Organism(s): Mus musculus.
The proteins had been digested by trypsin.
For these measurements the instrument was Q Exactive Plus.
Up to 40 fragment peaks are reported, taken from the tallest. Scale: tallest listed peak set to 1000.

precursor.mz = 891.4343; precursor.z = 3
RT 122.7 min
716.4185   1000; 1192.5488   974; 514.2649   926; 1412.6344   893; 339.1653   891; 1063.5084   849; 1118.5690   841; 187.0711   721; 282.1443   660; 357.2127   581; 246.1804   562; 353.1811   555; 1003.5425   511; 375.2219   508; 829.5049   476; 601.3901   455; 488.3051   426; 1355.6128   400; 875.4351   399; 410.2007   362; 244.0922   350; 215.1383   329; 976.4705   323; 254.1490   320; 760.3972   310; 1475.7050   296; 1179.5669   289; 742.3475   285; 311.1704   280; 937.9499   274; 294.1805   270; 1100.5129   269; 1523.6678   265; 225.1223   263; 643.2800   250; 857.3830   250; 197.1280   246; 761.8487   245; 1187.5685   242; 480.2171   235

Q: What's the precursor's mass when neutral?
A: A neutral mass of 2671.281 Da follows from (m/z − 1.00728) × 3.

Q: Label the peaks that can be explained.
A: [(187.07, "b2"), (244.09, "NE internal"), (246.18, "y2"), (282.14, "b3-H2O"), (339.17, "b4-H2O"), (357.21, "y3-H2O"), (375.22, "y3"), (480.22, "NEVH internal"), (488.31, "y4"), (601.39, "y5"), (716.42, "y6"), (829.50, "y7"), (937.95, "y15++"), (1003.54, "y8"), (1100.51, "y18-NH3++"), (1118.57, "y9"), (1179.57, "b11-H2O"), (1475.71, "y12")]

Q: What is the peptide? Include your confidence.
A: {"EGLGVNEVHYVDNQDC[Propionamide]IDLIEVK": 0.90}